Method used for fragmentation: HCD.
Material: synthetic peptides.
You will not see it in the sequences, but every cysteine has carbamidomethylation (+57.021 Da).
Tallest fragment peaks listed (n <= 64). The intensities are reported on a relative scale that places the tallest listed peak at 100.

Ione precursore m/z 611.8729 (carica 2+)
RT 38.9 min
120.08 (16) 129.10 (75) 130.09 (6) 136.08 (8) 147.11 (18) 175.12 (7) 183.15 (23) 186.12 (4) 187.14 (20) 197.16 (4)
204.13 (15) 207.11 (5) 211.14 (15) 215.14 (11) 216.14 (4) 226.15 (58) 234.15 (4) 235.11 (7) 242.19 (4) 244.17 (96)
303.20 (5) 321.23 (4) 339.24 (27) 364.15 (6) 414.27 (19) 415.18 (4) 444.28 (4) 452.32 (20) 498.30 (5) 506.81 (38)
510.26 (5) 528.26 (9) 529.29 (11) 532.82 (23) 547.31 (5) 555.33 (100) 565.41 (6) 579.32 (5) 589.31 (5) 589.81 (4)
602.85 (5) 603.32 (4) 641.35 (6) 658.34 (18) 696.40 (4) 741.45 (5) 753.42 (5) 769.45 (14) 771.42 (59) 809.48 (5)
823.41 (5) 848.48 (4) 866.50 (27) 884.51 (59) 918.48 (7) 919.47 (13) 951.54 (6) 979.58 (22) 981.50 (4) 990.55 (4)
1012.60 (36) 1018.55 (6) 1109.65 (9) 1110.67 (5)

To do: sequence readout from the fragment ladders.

The precursor ion at m/z 611.8729 carries charge 2+, so its neutral mass is 1221.731 Da.

Start at 19.018 (water plus a proton) and follow the y series from the C-terminus:
y1 147.11: +128.09 = K
y2 244.17: +97.06 = P
y4 414.27: +170.10 = a gap (could be A + V, or G + L/I, in either order)
y5 529.29: +115.02 = D
y6 658.34: +129.05 = E
y7 771.42: +113.08 = L/I
y8 884.51: +113.09 = L/I
y9 1012.60: +128.09 = K
y10 1109.65: +97.05 = P
The last y ion falls 113.09 short of MH+, which corresponds to L/I

Reading the b ions from the N-terminus, with a proton (1.007) as the start:
b2 211.14: +210.13 = a gap (could be L/I + P, in either order)
b3 339.24: +128.10 = K
b4 452.32: +113.08 = L/I
b5 565.41: +113.09 = L/I
b7 809.48: +244.07 = a gap (could be D + E, or M(+15.99) + P, in either order)
b8 866.50: +57.02 = G
b9 979.58: +113.08 = L/I
Interval from the last b ion to the full peptide (MH+ less H2O): 225.15 = a gap (could be K + P, in either order)

The peptide that matches is LPKILEDGLPK, with a calculated mass of 1221.733 Da. These steps cannot tell L from I.

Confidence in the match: 0.99
Ions assigned: 129.10 is y1-18 | 130.09 is y1-17 | 147.11 is y1 | 183.15 is a2 | 211.14 is b2 | 226.15 is y2-18 | 242.19 is KI internal | 244.17 is y2 | 321.23 is b3-18 | 339.24 is b3 | 414.27 is y4 | 415.18 is LEDG internal | 452.32 is b4 | 506.81 is y9^2 | 529.29 is y5 | 555.33 is y10^2 | 565.41 is b5 | 658.34 is y6 | 753.42 is y7-18 | 771.42 is y7 | 809.48 is b7 | 848.48 is b8-18 | 866.50 is b8 | 884.51 is y8 | 979.58 is b9 | 1012.60 is y9 | 1109.65 is y10